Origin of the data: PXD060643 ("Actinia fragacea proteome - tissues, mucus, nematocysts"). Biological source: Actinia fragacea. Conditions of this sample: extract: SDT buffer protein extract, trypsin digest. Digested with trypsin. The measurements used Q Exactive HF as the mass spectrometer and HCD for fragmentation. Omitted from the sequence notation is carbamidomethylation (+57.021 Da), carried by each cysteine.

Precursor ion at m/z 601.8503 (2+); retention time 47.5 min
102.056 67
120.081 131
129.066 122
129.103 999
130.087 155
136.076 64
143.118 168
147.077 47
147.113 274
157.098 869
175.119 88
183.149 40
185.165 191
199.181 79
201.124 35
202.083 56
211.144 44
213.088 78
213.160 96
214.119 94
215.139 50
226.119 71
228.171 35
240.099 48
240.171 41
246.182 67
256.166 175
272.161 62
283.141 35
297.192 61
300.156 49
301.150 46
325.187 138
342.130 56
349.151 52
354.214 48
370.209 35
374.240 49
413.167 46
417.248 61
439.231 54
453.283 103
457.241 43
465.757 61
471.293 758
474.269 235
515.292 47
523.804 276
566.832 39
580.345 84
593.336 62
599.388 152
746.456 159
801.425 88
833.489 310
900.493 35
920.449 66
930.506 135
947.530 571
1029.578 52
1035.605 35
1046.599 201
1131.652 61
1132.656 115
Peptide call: (+43.01)-IVNSFKPGAVK
Match confidence: 0.90
Mods: carbamylation on the N-terminus; Chemical formula: C55H91N15O15; Monoisotopic mass: 1201.6819 Da; Precursor error: +3.4 ppm; Explained intensity: 76%; Bond coverage: 9 of 10; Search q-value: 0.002; Residues whose order the peaks leave open: G8-A9
Fragment matches: y(1) at 147.113, y(2) at 246.182, y(4) at 374.240, y(5) at 471.293, y(6) at 599.388, y(7) at 746.456, y(8) at 833.489, y(8) 2+ at 417.248, y(9) at 947.530, y(9) 2+ at 474.269, y(10) at 1046.599, y(10) 2+ at 523.804, b(1) at 157.098, b(2) at 256.166, b(3) at 370.209, b(4) at 457.241, y(1)-NH3 at 130.087, y(9)-NH3 at 930.506, y(9)-NH3 2+ at 465.757, y(10)-NH3 at 1029.578, y(10)-NH3 2+ at 515.292, b(4)-H2O at 439.231, a(1) at 129.103, a(2) at 228.171, p-NH3 2+ at 593.336, internal GA at 129.066, internal NS at 202.083, internal VN at 214.119, internal PGA at 226.119, internal VNS-H2O at 283.141, internal VNS at 301.150, internal PGAV at 325.187, internal NSF at 349.151, internal KPGA at 354.214, F immonium at 120.081